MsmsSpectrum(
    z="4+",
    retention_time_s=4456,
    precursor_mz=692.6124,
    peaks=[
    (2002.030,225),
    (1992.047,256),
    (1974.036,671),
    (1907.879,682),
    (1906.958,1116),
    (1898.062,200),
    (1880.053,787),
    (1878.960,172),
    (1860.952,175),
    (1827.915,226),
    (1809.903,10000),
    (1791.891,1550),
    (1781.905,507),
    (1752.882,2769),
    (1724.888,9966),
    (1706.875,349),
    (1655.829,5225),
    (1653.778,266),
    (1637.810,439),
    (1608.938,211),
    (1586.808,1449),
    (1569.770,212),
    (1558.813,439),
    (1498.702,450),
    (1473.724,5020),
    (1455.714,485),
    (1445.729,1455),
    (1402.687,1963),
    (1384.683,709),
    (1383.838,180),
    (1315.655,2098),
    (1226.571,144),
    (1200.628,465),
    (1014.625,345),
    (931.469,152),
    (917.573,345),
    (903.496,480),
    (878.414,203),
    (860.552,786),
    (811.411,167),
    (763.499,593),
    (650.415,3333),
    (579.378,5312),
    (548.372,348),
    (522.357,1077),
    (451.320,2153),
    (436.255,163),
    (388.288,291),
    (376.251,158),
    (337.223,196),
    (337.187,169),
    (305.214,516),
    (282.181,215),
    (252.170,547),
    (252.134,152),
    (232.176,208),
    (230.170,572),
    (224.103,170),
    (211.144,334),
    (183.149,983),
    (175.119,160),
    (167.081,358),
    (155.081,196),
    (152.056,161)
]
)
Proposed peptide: [+304.2071]-AENQRPAEDSALS[+79.9663]PGPLAGAK[+304.2071] [99%]
Calculated monoisotopic mass: 2766.4199 Da | Mass error: +0.2 ppm | Share of listed intensity explained: 71% | Bonds covered: 15 of 20 | Protein match: Leucine-rich repeat flightless-interacting protein 1 (Lrrfip1, Q3UZ39) | Order not fixed by the main ion series: E2-R5, P6-E8
Peak annotations: 155.081 internal PG | 183.149 internal PL-CO | 211.144 internal PL | 252.134 internal PGP | 282.181 internal PLA | 305.214 cleaved tag | 376.251 b1 | 436.255 internal PGPLA | 451.320 y1 | 522.357 y2 | 579.378 y3 | 650.415 y4 | 763.499 y5 | 860.552 y6 | 903.496 b5 | 917.573 y7 | 1014.625 y8 | 1200.628 b8 | 1315.655 b9 | 1384.683 b10-H2O | 1402.687 b10 | 1445.729 a11 | 1455.714 b11-H2O | 1473.724 b11 | 1558.813 a12 | 1569.770 b12-NH3 | 1586.808 b12 | 1655.829 b13-H3PO4 | 1752.882 b14-H3PO4 | 1809.903 b15-H3PO4 | 1906.958 b16-H3PO4 | 1907.879 b15

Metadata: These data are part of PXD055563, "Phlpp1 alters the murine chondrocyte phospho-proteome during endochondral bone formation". The sample was sourced from Mus musculus. Sample conditions: material: chondrocytes; extract: phosphopeptide enriched (Fe-NTA); fraction: 05. Digestion: trypsin. Acquired on Orbitrap Fusion Lumos.